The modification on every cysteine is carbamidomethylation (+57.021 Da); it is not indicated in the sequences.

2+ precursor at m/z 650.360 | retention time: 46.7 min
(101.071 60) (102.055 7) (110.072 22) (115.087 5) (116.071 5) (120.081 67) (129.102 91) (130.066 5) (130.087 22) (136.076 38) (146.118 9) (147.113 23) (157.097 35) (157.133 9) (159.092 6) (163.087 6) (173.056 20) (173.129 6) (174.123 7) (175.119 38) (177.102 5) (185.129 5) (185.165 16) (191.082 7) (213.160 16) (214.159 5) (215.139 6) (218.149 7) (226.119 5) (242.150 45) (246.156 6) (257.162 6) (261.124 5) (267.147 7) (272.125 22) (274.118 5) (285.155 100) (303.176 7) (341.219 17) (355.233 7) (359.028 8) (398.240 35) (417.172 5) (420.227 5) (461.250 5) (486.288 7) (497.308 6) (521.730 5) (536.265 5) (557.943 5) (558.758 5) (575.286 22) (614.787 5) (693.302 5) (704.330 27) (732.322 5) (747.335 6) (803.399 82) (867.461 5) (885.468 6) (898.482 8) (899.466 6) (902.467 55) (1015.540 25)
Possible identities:
#1 (carb)-LQLVVENSAQR	0.90
Chemical formula: C54H94N18O19 | Calculated mass: 1298.6943 Da | Explained intensity: 62% | Bond coverage: 9 of 10 | Taxon: Homo sapiens | Measured neutral mass: 1298.705 Da | Stretches of unproven order: S8-A9
Ion assignments: 101.071 is immonium Q, 102.055 is immonium E, 129.102 is a1, 157.097 is b1, 175.119 is y1, 185.165 is internal LV-CO, 213.160 is internal LV, 242.150 is internal QL, 257.162 is a2, 267.147 is b2-H2O, 285.155 is b2, 303.176 is y2, 341.219 is internal QLV, 398.240 is b3, 461.250 is y4, 497.308 is b4, 575.286 is y5, 704.330 is y6, 803.399 is y7, 902.467 is y8, 1015.540 is y9

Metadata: The sample was prepared from Homo sapiens. Conditions of this sample: material: lung tissue; clinical group: lung squamous cell carcinoma tumor; method: label-free LC-MS/MS, Q Exactive, basic reversed-phase fractionation; fraction: bRPLC fraction 03. Proteolytic enzyme: trypsin. Which fragmentation method? HCD.